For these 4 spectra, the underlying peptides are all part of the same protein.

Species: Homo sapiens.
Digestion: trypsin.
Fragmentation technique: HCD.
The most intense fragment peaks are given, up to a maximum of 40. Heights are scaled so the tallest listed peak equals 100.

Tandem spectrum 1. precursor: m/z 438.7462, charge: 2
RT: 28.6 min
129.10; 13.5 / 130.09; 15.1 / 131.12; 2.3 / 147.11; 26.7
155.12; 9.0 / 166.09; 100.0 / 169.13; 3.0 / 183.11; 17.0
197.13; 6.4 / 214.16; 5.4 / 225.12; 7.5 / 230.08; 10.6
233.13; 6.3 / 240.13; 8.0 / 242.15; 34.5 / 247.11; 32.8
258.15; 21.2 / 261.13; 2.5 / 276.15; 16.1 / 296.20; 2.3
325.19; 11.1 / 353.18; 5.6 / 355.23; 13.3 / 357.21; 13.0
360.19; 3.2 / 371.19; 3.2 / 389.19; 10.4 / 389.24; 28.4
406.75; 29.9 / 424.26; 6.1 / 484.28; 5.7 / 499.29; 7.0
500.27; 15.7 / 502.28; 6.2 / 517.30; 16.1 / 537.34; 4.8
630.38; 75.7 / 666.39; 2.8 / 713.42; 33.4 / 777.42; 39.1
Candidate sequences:
1) VM[Oxidation]LQLEK (secure, 99%)
Explained peaks: [(147.11, "y1"), (276.15, "y2"), (389.24, "y3"), (517.30, "y4"), (630.38, "y5"), (777.42, "y6"), (247.11, "b2"), (360.19, "b3"), (129.10, "y1-18"), (130.09, "y1-17"), (258.15, "y2-18"), (499.29, "y4-18"), (500.27, "y4-17"), (713.42, "y6-64"), (183.11, "b2-64"), (296.20, "b3-64"), (424.26, "b4-64"), (537.34, "b5-64"), (666.39, "b6-64"), (406.75, "precursor-64(2+)"), (214.16, "int(LQ-28)"), (233.13, "int(M[Oxidation]L-28)"), (242.15, "int(LQ)"), (261.13, "int(M[Oxidation]L)"), (353.18, "int(QLE-18)"), (355.23, "int(LQL)"), (371.19, "int(QLE)"), (389.19, "int(M[Oxidation]LQ)"), (484.28, "int(LQLE)")]

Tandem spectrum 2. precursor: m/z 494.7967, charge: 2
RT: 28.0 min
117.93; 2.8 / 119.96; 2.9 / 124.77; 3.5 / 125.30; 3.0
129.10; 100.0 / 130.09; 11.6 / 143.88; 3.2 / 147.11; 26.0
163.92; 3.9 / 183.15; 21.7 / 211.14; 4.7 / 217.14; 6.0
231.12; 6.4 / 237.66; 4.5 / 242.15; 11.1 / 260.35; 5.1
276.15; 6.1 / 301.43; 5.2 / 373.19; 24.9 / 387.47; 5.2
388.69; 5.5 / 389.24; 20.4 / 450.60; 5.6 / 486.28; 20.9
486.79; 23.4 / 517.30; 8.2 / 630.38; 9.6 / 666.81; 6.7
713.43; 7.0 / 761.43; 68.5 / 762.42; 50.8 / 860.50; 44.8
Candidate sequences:
1) KVMLQLEK (secure, 99%)
Explained peaks: [(147.11, "y1"), (276.15, "y2"), (389.24, "y3"), (517.30, "y4"), (630.38, "y5"), (761.43, "y6"), (860.50, "y7"), (713.43, "b6"), (129.10, "y1-18"), (130.09, "y1-17"), (211.14, "b2-17"), (486.28, "precursor-17(2+)"), (231.12, "int(VM)"), (242.15, "int(LQ)"), (373.19, "int(MLQ)")]

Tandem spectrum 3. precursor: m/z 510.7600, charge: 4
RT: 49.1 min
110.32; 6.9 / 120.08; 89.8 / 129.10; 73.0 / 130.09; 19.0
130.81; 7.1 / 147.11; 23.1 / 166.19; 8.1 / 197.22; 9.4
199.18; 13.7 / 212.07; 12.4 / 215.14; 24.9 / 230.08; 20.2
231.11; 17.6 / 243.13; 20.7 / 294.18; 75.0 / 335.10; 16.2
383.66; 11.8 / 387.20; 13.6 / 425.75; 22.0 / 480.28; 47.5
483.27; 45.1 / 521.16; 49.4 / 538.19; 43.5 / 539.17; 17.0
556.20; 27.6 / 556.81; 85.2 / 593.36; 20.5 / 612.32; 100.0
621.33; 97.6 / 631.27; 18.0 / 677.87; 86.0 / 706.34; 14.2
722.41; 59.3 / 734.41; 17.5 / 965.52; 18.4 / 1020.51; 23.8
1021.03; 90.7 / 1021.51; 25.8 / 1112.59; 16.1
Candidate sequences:
1) DNNGTALLEFDKELSVFK (probable, 90%)
Explained peaks: [(147.11, "y1"), (294.18, "y2"), (480.28, "y4"), (593.36, "y5"), (722.41, "y6"), (425.75, "y7(2+)"), (965.52, "y8"), (483.27, "y8(2+)"), (1112.59, "y9"), (556.81, "y9(2+)"), (621.33, "y10(2+)"), (677.87, "y11(2+)"), (734.41, "y12(2+)"), (230.08, "b2"), (129.10, "y1-18"), (130.09, "y1-17"), (612.32, "y10-18(2+)"), (212.07, "b2-18"), (556.20, "b6-17"), (215.14, "int(LE-28)"), (243.13, "int(LE)"), (120.08, "imm(F)")]

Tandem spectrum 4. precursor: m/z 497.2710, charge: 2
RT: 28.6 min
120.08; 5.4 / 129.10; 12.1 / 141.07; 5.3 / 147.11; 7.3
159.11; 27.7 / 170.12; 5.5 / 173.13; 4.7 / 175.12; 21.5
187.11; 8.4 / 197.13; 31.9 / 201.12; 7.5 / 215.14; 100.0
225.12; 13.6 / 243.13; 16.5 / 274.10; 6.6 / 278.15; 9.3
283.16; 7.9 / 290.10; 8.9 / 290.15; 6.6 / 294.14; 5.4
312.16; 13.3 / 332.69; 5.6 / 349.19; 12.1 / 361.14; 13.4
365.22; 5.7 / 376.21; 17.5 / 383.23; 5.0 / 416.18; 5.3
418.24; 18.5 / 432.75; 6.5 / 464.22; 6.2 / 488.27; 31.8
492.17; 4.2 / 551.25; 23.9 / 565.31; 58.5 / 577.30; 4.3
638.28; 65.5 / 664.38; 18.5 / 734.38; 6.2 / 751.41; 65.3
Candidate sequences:
1) ELSVFKDR (secure, 99%)
Explained peaks: [(175.12, "y1"), (290.15, "y2"), (418.24, "y3"), (565.31, "y4"), (283.16, "y4(2+)"), (664.38, "y5"), (332.69, "y5(2+)"), (751.41, "y6"), (376.21, "y6(2+)"), (432.75, "y7(2+)"), (243.13, "b2"), (734.38, "y6-17"), (225.12, "b2-18"), (312.16, "b3-18"), (215.14, "a2"), (488.27, "precursor-18(2+)"), (159.11, "int(SV-28)"), (173.13, "int(LS-28)"), (187.11, "int(SV)"), (201.12, "int(LS)"), (120.08, "imm(F)")]
Further peaks fit a co-eluting peptide: ELLSSDAMK, charge 2, m/z 497.25; its peaks: y1 147.11, y2 278.15, y3 349.19, y4 464.22, y5 551.25, y6 638.28

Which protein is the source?
Inositol polyphosphate-5-phosphatase A (INPP5A, Q14642).

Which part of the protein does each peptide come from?
KVMLQLEK (276-283), VMLQLEK (277-283), DNNGTALLEFDKELSVFK (296-313), ELSVFKDR (308-315).

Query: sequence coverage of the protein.
7%, that is 28 of 412 residues.